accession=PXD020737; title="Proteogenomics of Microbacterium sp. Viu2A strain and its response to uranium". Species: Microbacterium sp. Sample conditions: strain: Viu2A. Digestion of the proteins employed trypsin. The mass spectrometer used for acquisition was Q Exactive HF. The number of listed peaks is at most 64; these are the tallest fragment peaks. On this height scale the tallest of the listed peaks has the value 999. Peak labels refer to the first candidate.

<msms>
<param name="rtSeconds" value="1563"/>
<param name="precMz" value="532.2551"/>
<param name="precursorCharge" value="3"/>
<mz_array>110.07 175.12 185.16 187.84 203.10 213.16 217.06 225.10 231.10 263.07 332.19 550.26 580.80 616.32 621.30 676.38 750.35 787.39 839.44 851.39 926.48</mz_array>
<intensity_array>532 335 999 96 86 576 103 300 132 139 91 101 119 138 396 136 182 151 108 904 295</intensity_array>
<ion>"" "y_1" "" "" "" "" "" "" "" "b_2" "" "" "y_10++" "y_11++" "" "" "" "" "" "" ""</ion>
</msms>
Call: M[+15.9949]DTANLTREETAAR
Certainty: fairly high, 90%
Mods: oxidation on M1
Theoretical neutral mass: 1593.7417 Da
Share of listed intensity explained: 12%
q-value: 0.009
Measured neutral mass: 1593.743 Da
Order not shown by the fragments: M1-D2, N5-A13